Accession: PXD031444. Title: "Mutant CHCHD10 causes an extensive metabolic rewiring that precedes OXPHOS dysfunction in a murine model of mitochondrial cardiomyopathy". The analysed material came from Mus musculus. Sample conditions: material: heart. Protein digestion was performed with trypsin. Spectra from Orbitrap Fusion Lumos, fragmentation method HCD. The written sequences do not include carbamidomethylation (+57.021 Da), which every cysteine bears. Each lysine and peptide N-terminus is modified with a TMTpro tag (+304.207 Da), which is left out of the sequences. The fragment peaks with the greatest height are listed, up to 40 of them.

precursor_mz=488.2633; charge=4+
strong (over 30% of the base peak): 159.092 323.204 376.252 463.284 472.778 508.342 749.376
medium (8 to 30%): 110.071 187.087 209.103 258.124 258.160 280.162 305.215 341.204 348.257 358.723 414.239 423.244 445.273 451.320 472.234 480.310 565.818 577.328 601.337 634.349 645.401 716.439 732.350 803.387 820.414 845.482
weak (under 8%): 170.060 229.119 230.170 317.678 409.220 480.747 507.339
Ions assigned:
508.342  y2
159.092  immonium W
323.204  y3(2+)
376.252  b1
472.778  y6(2+)
463.284  b2
749.376  b5
358.723  y4(2+)
645.401  y3
732.350  b5-NH3
445.273  b2-H2O
110.071  immonium H
423.244  y5(2+)
565.818  y7(2+)
414.239  y5-H2O(2+)
820.414  b6
305.215  whole tag
451.320  y1
716.439  y4
258.124  AW internal
634.349  b4
577.328  b3
601.337  y8(2+)
803.387  b6-NH3
348.257  a1
209.103  AH internal
845.482  y5
229.119  VE internal
Top candidate: ASNGDAWVEAHGK
Confidence: 0.99
Also possible: none in contention
Formula: C73[13C]14H134N20[15N]4O26; Share of listed intensity explained: 89%; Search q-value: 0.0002; Source protein: Stress-70 protein, mitochondrial (Hspa9, P38647); Measured neutral mass: 1949.024 Da